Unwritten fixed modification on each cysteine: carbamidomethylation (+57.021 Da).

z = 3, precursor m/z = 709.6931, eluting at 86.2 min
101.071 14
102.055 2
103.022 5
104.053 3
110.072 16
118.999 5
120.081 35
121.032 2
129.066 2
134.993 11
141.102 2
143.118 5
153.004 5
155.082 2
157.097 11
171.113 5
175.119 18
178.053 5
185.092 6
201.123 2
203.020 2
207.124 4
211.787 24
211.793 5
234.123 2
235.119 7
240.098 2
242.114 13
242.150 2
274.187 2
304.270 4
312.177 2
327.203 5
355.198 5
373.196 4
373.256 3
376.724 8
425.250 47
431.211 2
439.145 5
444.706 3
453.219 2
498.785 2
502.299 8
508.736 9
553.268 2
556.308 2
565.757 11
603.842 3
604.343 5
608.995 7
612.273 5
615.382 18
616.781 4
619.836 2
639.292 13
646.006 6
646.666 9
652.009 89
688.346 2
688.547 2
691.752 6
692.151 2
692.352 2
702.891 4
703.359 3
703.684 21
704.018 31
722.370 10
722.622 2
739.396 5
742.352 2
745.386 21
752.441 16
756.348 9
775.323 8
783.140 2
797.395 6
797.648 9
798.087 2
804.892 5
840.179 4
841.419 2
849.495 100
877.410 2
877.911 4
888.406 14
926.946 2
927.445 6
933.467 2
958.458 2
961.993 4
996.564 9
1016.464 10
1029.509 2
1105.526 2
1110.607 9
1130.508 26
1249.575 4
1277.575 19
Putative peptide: GDERETSLQNFPHIEVVR as its M+1 isotope
Probability correct: 0.90
Mods: none
Matched intensity: 68%
Species: Homo sapiens
Neutral mass: 2126.057 Da (M+1 peak)
Residues the ladder does not order: G1-D2, R4-S7
Peaks accounted for: Q immonium 101.071, E immonium 102.055, H immonium 110.072, F immonium 120.081, y1 175.119, internal SL 201.123, internal PH-CO 207.124, internal PH 235.119, internal LQ 242.150, y2 274.187, y3 373.256, y6 2+ 376.724, y7 2+ 425.250, internal ETSL 431.211, b8 2+ 444.706, y8 2+ 498.785, y4 502.299, b9 2+ 508.736, b10 2+ 565.757, y15 3+ 608.995, y5 615.382, y10 2+ 619.836, b11 2+ 639.292, y16 3+ 652.009, precursor-H2O 3+ 703.359, precursor-NH3 3+ 703.684, precursor-NH3 3+ iso1 704.018, y6 752.441, b13 2+ 756.348, b7 775.323, y7 849.495, b15 2+ 877.410, b15 2+ iso1 877.911, b8 888.406, b16 2+ 926.946, b16 2+ iso1 927.445, y8 996.564, b9 1016.464, y9 1110.607, b10 1130.508, a11 1249.575, b11 1277.575

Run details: Sample organism: Homo sapiens. The protein sample was treated with trypsin for digestion. Precursor fragmentation: HCD.